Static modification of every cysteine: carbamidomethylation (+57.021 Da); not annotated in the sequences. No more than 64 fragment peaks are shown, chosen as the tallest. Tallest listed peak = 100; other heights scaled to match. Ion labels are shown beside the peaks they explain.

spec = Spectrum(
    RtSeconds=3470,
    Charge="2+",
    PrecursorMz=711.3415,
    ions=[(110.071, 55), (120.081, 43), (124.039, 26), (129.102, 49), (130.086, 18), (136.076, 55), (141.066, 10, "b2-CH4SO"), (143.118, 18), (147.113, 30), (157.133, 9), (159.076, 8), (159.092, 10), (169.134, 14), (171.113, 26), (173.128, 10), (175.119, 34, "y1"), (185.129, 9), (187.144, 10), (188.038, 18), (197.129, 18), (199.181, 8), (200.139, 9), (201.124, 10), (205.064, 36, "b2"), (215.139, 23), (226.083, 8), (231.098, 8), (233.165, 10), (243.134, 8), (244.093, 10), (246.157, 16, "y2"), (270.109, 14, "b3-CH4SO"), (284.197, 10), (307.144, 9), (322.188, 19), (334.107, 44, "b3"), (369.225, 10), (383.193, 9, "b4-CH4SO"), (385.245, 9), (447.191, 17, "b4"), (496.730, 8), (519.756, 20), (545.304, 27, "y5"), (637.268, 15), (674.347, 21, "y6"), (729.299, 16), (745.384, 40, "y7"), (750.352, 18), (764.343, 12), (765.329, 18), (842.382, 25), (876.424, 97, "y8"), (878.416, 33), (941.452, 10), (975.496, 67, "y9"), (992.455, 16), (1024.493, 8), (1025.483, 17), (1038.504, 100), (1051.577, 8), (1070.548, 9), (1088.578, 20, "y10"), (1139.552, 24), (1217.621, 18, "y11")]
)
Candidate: GM(ox)ELVMAEGLEAR (confidence 99%)
Mods: oxidation on M2
Mass error: -0.4 ppm
Matched intensity: 33%
Bond coverage: 9 of 12
Looks chimeric with: NEGHQAIQNIFISTADNEK (3+, m/z 710.35): 147.113 -> y1 | 244.093 -> b2 | 637.268 -> b6 | 750.352 -> b7 | 764.343 -> y7 | 878.416 -> b8 | 992.455 -> b9 | 1024.493 -> y9

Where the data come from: Enzyme used for proteolysis: trypsin. The instrument in this experiment was Orbitrap Exploris 480; ions were fragmented by HCD.